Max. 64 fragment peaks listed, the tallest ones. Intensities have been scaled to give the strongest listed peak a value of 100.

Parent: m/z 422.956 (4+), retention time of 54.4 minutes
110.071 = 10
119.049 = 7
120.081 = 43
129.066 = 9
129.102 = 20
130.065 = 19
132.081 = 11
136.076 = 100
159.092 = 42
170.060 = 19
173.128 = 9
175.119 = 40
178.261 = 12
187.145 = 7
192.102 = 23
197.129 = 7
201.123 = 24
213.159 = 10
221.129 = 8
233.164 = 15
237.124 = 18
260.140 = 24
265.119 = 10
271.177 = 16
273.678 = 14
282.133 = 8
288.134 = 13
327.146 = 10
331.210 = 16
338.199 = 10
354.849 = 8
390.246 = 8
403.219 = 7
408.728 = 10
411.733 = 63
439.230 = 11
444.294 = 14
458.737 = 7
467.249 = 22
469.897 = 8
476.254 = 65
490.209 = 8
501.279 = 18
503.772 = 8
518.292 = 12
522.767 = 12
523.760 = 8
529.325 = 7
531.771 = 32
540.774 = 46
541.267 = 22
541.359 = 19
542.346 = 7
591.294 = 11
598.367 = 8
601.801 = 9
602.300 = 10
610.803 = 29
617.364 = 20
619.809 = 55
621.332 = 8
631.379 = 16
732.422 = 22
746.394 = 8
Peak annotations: 175.12 = y1+; 390.25 = y3+; 273.68 = y4++; 338.20 = y5++; 411.73 = y6++; 476.25 = y7++; 540.77 = y8++; 591.29 = y9++; 619.81 = y10++; 265.12 = b2+; 529.33 = y4-NH3+; 403.22 = y6-NH3++; 467.25 = y7-H2O++; 531.77 = y8-H2O++; 610.80 = y10-H2O++; 490.21 = b4-H2O+; 237.12 = a2+; 260.14 = internal-TW-CO; 288.13 = internal-TW; 501.28 = internal-ERSK; 120.08 = immonium F; 136.08 = immonium Y; 159.09 = immonium W
Best candidate: YTWGTEEFERSKR (firm)
Molecular formula: C75H109N21O24 | Bond coverage: 10 of 12 | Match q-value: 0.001 | From protein: Cytochrome b-c1 complex subunit 8 (UQCRQ, O14949) | Measured neutral mass: 1687.795 Da

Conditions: Species of origin: Homo sapiens. The sample: clinical group: acute myeloid leukemia; extract: HLA-bound peptides (immunoprecipitation). Peptides analyzed as is, no protease digest. Note that fragmentation was by HCD.